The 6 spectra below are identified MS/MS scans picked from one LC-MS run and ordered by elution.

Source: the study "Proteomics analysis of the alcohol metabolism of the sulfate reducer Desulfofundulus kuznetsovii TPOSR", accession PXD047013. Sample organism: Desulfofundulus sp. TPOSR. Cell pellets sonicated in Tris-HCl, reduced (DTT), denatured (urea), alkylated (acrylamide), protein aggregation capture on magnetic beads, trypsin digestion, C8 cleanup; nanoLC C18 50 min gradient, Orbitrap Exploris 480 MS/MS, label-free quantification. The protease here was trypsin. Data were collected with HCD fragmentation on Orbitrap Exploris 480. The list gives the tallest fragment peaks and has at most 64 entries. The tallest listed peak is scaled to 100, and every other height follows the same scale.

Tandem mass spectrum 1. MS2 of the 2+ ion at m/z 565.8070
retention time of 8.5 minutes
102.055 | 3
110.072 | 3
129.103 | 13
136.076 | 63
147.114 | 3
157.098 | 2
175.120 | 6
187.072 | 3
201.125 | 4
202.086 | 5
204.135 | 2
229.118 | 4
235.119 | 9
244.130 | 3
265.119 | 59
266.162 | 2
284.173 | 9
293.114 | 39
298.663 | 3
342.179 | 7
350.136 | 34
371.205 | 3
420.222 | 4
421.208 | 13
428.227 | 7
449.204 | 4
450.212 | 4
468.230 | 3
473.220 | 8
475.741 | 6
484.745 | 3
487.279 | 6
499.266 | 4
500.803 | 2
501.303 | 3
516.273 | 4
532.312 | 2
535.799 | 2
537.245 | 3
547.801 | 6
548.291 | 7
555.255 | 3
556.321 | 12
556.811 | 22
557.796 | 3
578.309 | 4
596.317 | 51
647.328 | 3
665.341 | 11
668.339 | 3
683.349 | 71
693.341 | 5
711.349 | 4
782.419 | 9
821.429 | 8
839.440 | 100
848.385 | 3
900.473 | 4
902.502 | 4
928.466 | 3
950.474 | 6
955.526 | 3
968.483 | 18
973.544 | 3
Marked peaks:
102.055: E immonium
129.103: y1-18
147.114: y1
201.125: a2
204.135: y2
229.118: b2
516.273: y9^2+
532.312: y5
902.502: y8
Best candidate: VEEQLAKEGK
Reliability: good
PTMs: none; Calculated monoisotopic mass: 1129.5979 Da
Probably co-isolated: YEGVSPAGSHK (2+), giving y2 284.173, b2 293.114, b3 350.136, y3 371.205, y4 428.227, b4 449.204, y5 499.266, y6 596.317, y7 683.349, y8 782.419, y9 839.440, b9 848.385, y10 968.483

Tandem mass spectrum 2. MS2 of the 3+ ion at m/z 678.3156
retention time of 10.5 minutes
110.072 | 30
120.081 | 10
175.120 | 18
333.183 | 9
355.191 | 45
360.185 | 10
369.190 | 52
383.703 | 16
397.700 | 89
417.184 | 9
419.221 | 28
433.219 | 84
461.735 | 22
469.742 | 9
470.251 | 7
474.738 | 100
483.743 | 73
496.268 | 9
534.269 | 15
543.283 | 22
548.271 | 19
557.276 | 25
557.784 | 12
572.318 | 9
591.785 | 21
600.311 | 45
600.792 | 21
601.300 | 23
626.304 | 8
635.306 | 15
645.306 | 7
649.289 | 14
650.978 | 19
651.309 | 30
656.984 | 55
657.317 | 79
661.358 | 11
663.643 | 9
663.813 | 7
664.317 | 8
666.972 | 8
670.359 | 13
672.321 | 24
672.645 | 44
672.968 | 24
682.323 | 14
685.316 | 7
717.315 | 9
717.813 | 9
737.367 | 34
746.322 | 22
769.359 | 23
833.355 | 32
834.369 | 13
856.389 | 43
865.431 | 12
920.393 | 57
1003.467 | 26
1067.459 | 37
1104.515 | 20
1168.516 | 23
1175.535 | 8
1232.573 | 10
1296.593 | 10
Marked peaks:
110.072: H immonium
120.081: F immonium
175.120: y1
360.185: b7-18^2+
369.190: b7^2+
397.700: b8^2+
417.184: y7^2+
433.219: b9^2+
474.738: b10-18^2+
483.743: b10^2+
496.268: y4-64
548.271: b11-18^2+
557.276: b11^2+
572.318: a6
591.785: b12-18^2+
600.311: b6
600.792: b12^2+
635.306: b13-18^2+
656.984: prec-64^3+
657.317: prec-64^3+ iso1
663.813: b14-18^2+
664.317: b14-18^2+ iso1
672.321: prec-18^3+
672.645: prec-17^3+
685.316: y13-64^2+
717.315: y13^2+
717.813: y13^2+ iso1
737.367: b7
746.322: y6
769.359: y7-64
833.355: y7
856.389: y8-64
865.431: b9
920.393: y8
1003.467: y9-64
1067.459: y9
1104.515: y10-64
1168.516: y10
1232.573: y12-64
Best candidate: TGRDGIHGATFSSGEM(+15.99)THR
Reliability: firm
PTMs: oxidation on M16; Calculated monoisotopic mass: 2031.9181 Da

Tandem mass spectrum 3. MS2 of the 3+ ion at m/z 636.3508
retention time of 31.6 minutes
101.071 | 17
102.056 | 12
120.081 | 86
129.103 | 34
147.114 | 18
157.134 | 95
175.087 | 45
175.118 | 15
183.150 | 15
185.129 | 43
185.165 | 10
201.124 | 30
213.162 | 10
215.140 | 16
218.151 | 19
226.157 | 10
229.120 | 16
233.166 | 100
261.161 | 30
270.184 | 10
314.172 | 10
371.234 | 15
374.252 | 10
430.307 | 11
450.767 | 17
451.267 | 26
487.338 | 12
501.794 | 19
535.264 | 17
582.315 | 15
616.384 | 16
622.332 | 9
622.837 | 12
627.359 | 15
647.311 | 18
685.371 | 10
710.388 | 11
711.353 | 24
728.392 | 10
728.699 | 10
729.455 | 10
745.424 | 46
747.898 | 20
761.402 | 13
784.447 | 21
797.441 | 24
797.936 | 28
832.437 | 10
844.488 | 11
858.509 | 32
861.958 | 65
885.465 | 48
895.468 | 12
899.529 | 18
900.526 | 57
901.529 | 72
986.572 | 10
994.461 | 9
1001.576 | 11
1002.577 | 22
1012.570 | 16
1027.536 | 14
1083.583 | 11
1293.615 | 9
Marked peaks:
102.056: E immonium
129.103: y1-18
147.114: y1
157.134: a2
185.129: b2
201.124: y2-17
218.151: y2
314.172: b3
430.307: y4
729.455: y7
747.898: y14^2+
797.441: y15^2+
797.936: y15^2+ iso1
844.488: y8
861.958: y16^2+
895.468: b8
1012.570: y10
Best candidate: ALEVNRPDPADALDVLAK
Reliability: firm
PTMs: none; Calculated monoisotopic mass: 1906.0160 Da

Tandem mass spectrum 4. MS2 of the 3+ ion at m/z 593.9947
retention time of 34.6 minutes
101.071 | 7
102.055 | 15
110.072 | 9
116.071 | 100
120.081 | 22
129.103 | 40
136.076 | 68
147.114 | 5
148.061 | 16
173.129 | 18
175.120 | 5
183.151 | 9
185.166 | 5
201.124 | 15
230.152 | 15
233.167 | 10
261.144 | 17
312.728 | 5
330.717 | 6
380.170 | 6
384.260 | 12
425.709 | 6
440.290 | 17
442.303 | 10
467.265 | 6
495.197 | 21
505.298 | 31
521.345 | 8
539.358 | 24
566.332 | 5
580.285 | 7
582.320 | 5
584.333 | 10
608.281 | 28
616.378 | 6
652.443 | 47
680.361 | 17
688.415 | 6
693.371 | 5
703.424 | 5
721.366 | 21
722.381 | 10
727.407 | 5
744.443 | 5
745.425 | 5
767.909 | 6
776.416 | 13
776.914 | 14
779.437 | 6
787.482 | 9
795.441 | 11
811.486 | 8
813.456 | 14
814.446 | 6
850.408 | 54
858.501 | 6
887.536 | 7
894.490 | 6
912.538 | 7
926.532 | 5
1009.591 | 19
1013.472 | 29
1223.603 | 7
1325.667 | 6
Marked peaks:
102.055: E immonium
110.072: H immonium
116.071: y1
136.076: Y immonium
230.152: internal-TK
380.170: b4
384.260: y7^2+
425.709: b8^2+
440.290: internal-PLTK
442.303: internal-LTKV
495.197: b5
539.358: y5-18
580.285: a6
608.281: b6
652.443: y6-18
693.371: a7
721.366: b7
767.909: b14-17^2+
776.416: b14^2+
776.914: b14^2+ iso1
850.408: b8
1013.472: b9
1223.603: b11
Best candidate: NGAHDIIEYPLTKVIP
Reliability: firm
PTMs: none; Calculated monoisotopic mass: 1778.9567 Da

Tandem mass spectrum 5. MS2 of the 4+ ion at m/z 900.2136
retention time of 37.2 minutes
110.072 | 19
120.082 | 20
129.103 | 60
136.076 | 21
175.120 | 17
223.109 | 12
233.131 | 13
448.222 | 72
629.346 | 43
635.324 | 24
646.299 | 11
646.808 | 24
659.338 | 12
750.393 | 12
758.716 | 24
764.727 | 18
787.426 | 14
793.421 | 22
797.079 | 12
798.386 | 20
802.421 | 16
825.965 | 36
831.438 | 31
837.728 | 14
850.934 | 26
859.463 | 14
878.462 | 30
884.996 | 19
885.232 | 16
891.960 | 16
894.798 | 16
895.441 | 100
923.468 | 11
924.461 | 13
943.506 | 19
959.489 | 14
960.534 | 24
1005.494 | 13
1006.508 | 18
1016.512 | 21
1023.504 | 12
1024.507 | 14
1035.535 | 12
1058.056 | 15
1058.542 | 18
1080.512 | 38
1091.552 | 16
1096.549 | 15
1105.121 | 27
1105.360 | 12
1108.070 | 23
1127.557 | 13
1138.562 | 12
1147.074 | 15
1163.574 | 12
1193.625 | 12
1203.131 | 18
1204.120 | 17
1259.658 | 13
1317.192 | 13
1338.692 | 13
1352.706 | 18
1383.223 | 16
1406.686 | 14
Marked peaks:
110.072: H immonium
120.082: F immonium
136.076: Y immonium
175.120: y1
448.222: y7^2+
635.324: y5
659.338: b6
764.727: b22^3+
798.386: y6
802.421: b23^3+
831.438: y7-64
895.441: y7
1005.494: y9-18
1006.508: y19-18^2+
1023.504: y9
1024.507: y9 iso1
1080.512: y10
1193.625: y11
1203.131: b23^2+
1259.658: b24^2+
1338.692: b13-18
Best candidate: VDLSMIKPGDSVNVLGSHHGFTLLGGAPYAEM(+15.99)LR
Reliability: good
PTMs: oxidation on M32; Calculated monoisotopic mass: 3596.8120 Da

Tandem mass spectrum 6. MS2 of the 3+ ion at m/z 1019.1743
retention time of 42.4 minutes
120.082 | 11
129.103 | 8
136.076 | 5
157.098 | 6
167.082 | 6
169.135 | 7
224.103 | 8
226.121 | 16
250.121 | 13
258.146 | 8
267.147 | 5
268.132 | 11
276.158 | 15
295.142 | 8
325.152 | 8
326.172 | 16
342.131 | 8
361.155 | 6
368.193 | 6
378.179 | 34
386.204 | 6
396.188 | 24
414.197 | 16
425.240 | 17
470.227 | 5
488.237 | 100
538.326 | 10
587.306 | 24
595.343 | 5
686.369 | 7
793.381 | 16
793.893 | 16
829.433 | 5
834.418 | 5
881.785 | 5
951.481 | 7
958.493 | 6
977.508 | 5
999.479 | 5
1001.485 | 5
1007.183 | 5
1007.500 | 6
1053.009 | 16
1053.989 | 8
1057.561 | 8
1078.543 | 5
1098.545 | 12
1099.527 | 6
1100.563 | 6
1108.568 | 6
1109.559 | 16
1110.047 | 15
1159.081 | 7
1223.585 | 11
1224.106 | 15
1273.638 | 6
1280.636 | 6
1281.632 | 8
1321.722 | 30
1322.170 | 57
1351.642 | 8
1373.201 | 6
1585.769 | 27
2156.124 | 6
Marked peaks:
120.082: F immonium
129.103: y1-18
226.121: b3
258.146: y2-18
276.158: y2
295.142: b4-18
326.172: internal-PVE
342.131: internal-PDE
386.204: a5
396.188: b5-18
414.197: b5
425.240: internal-PVEV
470.227: y4-18
488.237: y4
538.326: internal-PVEVL
587.306: y5
595.343: internal-PVEVLG
686.369: y6
793.381: y14^2+
834.418: y15-17^2+
1053.009: y19^2+
1108.568: y9
1109.559: y20^2+
1159.081: y21^2+
1223.585: y10
1280.636: y11
1281.632: y11 iso1
1351.642: y12
1585.769: y14
Best candidate: AGPSTPVEVLGFSEVPHAGDQFFVVPDEK
Reliability: firm
PTMs: none; Calculated monoisotopic mass: 3054.4975 Da